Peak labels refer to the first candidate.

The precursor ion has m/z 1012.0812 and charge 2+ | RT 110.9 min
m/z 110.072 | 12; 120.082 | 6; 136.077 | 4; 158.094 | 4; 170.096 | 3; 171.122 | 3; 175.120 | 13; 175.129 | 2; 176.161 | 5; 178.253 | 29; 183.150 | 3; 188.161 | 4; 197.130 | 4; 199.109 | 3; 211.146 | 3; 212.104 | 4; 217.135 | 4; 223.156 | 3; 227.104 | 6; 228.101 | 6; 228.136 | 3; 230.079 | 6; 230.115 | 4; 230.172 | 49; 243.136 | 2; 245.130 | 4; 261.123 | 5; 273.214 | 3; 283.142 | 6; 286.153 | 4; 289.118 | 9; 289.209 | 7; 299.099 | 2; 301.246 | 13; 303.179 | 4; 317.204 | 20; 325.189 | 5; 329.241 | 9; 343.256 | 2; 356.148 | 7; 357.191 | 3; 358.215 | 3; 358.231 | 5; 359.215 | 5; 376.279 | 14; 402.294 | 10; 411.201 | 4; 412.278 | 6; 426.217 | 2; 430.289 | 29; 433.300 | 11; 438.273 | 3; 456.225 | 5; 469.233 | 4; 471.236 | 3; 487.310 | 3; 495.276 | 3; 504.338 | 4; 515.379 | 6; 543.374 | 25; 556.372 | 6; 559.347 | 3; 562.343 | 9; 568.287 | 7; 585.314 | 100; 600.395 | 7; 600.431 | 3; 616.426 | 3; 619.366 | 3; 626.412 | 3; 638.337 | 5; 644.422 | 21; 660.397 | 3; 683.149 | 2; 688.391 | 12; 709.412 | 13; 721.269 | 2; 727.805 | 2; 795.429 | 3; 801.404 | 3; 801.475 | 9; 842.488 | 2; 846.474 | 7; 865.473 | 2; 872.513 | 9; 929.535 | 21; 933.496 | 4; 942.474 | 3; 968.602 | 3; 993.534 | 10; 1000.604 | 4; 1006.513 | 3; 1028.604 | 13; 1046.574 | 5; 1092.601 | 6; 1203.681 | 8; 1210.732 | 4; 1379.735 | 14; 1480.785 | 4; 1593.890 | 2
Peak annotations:
y(1) +R 175.120
y(2) +Q 303.179
y(5) +PNA 585.314
y(8) +EID 942.474
y(12) 1379.735
y(13) +T 1480.785
b(1) +[+229.1629]-S 317.204
b(2) +L 430.289
b(3) +L 543.374
b(4) +T 644.422
b(7) +PLN 968.602
b(9) +LE 1210.732
y(1)-NH3 158.094
y(2)-NH3 286.153
y(3)-NH3 357.191
y(4)-NH3 471.236
y(5)-NH3 568.287
b(2)-H2O 412.278
b(4)-H2O 626.412
a(1) 289.209
a(2) 402.294
a(3) 515.379
a(4) 616.426
internal PNA 283.142
internal PLN 325.189
internal PNAQ 411.201
internal PLNL 438.273
tag ion 230.172
Peptide: [+229.1629]-SLLTPLNLEIDPNAQR - 0.99
Elemental formula: C86[13C]4H152N23[15N]O28
Observed mass: 2022.148 Da
Order not fixed by the main ion series: P5-N7, I10-D11, P12-A14

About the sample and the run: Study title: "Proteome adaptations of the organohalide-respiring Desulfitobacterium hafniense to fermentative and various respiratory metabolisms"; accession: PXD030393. Biological source: Desulfitobacterium hafniense DCB-2. Sample conditions: strain: DCB-2; material: cells; extract: OFF-Gel peptide fraction; fraction: 01. Cleaved with trypsin. Fragmentation by HCD; spectra measured on Orbitrap Fusion Lumos.